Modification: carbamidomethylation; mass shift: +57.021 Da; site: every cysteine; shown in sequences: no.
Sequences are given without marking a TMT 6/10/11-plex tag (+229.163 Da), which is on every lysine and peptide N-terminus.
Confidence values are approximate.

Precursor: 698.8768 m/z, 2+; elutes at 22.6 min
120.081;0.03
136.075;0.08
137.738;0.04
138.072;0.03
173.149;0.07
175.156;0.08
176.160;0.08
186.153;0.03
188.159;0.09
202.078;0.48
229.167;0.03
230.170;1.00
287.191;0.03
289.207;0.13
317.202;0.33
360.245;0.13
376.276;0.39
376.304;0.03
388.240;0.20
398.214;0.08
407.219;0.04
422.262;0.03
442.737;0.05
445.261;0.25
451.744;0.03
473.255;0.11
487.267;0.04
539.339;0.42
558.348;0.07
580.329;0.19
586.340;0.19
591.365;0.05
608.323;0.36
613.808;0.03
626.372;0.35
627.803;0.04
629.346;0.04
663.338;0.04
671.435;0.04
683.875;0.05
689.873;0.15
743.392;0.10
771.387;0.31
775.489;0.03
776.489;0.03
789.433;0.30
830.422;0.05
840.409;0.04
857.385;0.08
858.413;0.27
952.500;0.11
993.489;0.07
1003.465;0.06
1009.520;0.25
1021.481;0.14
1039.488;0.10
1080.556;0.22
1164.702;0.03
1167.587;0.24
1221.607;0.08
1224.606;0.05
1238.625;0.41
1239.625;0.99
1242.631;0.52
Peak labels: y_1 376.276; y_2 539.339; y_3 626.372; y_4 789.433; y_5 952.500; y_6 1009.520; y_7 1080.556; b_1 317.202; b_2 388.240; b_3 445.261; b_4 608.323; b_5 771.387; b_6 858.413; b_7 1021.481; b_6-H2O 840.409; b_7-H2O 1003.465; a_1 289.207; a_2 360.245; a_4 580.329; a_5 743.392; a_6 830.422; a_7 993.489; prec-H2O(2+) 689.873; immonium Y 136.075; tag ion 230.170
Assignment: SAGYYSYK
Estimated probability: 99%
Monoisotopic mass: 1395.7440 Da
Error: -3.6 ppm
Share of listed intensity explained: 57%
Cleavage: one end was not made by the enzyme
Order taken from the database: none

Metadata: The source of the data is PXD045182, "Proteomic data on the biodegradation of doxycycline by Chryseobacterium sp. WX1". The sample was prepared from Chryseobacterium sp. P567. The sample: strain: WX1; material: cells; time: 24 h; medium: doxycycline degradation medium. The protein sample was treated with trypsin for digestion. The fragmentation method was HCD, and the measurements were made on Orbitrap Exploris 480.